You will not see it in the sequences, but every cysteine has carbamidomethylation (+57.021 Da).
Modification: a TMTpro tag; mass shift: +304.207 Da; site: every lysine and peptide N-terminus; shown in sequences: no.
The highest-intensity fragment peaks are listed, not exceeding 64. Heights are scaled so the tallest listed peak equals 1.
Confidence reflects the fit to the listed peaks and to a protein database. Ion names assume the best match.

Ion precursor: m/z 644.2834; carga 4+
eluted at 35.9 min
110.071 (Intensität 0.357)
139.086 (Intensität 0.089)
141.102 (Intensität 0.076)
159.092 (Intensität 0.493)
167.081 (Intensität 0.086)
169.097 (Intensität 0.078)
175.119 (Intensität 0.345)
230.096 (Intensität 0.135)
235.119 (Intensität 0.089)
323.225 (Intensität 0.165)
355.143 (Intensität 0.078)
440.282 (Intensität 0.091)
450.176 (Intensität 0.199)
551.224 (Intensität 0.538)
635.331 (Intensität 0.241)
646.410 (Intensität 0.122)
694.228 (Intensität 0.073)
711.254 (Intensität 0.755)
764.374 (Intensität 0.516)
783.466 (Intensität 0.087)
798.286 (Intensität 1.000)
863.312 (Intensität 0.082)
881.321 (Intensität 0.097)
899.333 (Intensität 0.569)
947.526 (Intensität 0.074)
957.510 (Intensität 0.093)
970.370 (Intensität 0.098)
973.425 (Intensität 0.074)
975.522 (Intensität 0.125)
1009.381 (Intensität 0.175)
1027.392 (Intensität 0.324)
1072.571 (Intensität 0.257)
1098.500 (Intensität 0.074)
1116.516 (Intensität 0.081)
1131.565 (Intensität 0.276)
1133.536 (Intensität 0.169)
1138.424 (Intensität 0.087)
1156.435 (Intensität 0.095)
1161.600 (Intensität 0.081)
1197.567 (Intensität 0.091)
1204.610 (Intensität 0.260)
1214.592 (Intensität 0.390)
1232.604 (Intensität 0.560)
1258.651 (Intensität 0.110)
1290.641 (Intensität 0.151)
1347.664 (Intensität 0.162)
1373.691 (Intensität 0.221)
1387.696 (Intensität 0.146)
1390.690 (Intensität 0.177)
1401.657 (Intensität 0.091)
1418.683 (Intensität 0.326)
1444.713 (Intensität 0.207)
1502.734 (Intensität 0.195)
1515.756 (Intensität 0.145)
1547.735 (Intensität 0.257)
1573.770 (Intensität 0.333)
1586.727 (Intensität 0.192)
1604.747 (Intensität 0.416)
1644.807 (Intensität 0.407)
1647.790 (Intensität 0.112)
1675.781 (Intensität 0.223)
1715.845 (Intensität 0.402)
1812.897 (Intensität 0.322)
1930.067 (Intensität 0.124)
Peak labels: imm H 110.071; imm W 159.092; y1 175.119; internal PH 235.119; y3 450.176; y4 551.224; y5-NH3 694.228; y5 711.254; y6 798.286; y7-H2O 881.321; y7 899.333; y8 970.370; y9-H2O 1009.381; y9 1027.392; b7 1133.536; y10-H2O 1138.424; y10 1156.435; a8 1204.610; b8-H2O 1214.592; b8 1232.604; a9 1390.690; b9 1418.683; b10 1547.735; b11-H2O 1586.727; b11 1604.747; a12 1647.790; b12 1675.781
Sequence: CPPHSYSVWEGATSCTCDR, probability 99%
Formula: C101[13C]7H161N29[15N]2O36S3 | Precursor error: -0.5 ppm | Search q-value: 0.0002 | Organism: Rattus norvegicus | Neutral mass: 2573.104 Da | Order not shown by the fragments: C1-S7, C17-D18

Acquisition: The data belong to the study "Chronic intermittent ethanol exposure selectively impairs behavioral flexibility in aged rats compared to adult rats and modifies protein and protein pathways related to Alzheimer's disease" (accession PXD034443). Derived from Rattus norvegicus. Sample details: material: hippocampus; time: young adult (8 weeks old at start); tmt mix: ethanol gavage and water gavage rats; fraction: 23. Cleavage enzyme: trypsin. For these measurements the instrument was Q Exactive HF.